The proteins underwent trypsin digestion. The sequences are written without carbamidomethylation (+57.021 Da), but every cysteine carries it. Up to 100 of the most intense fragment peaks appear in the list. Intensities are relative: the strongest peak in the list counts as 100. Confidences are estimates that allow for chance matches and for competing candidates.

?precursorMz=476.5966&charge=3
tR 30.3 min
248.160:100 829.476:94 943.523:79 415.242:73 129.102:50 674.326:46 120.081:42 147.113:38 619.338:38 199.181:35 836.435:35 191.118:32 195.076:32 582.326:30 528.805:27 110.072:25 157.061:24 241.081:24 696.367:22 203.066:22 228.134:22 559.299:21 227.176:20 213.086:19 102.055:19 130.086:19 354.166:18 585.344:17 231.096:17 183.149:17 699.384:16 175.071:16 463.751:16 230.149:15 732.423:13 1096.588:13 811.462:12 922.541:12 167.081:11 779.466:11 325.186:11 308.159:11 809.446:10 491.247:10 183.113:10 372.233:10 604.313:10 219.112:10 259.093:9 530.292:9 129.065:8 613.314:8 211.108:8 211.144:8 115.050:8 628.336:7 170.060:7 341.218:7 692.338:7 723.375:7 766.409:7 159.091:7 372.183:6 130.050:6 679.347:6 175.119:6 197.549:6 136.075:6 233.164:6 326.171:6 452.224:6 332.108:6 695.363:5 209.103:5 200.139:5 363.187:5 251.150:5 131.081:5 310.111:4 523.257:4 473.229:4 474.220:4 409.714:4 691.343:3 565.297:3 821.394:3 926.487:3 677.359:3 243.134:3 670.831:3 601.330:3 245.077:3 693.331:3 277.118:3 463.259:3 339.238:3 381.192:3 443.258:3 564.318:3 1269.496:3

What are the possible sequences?
EELLNPIKQDTK 0.99

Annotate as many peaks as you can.
102.055: a1
129.102: y1-H2O
130.086: y1-NH3
147.113: y1
183.149: int(PI-CO)
199.181: int(LL-CO)
200.139: int(LN-CO)
211.144: int(PI)
227.176: int(LL)
228.134: int(LN)
230.149: y2-H2O
231.096: a2
241.081: b2-H2O
243.134: int(EL)
248.160: y2
259.093: b2
325.186: int(LNP)
339.238: int(PIK)
341.218: int(LLN)
354.166: b3-H2O
363.187: y3
415.242: y7^2+
463.259: y8-H2O^2+
463.751: y8-NH3^2+
473.229: y4-H2O
474.220: y4-NH3
491.247: y4
528.805: y9^2+
582.326: int(PIKQD)
585.344: y10^2+
601.330: y5-H2O
619.338: y5
732.423: y6
809.446: b7
811.462: y7-H2O
829.476: y7
926.487: y8-NH3
943.523: y8

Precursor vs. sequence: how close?
Computed m/z 476.5962, giving +0.8 ppm error.

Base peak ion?
Ion: y2. m/z: 248.160. Corresponds to the last 2 residues (TK), charge 1+.

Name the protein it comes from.
Inorganic pyrophosphatase (SMACR_00229, A0A8S9A903), residues 154 to 165.